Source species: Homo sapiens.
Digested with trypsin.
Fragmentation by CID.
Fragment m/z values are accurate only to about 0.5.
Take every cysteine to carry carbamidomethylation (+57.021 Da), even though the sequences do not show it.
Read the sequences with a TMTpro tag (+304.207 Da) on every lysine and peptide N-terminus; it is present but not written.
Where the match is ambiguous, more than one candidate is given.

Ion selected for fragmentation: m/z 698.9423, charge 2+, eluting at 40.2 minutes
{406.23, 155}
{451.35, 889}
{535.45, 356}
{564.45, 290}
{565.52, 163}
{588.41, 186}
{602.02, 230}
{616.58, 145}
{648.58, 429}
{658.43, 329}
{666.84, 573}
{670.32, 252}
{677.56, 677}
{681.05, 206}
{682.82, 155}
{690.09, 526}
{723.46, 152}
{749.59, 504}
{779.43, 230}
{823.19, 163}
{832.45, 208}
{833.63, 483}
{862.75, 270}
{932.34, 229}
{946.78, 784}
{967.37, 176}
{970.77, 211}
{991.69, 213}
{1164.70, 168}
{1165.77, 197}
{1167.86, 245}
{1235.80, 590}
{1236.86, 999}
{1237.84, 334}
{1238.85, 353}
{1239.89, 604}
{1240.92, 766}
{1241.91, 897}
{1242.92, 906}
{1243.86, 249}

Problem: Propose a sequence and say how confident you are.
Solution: TEIGQIK
How sure: strong, 95%

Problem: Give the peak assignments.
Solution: 406.23 b1, 451.35 y1, 535.45 b2, 564.45 y2, 648.58 b3, 690.09 parent-H2O²⁺, 749.59 y4, 833.63 b5, 862.75 y5, 946.78 b6, 991.69 y6

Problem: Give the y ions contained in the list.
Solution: y1, y2, y4, y5 and y6.

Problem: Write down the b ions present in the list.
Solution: b1, b2, b3, b5 and b6.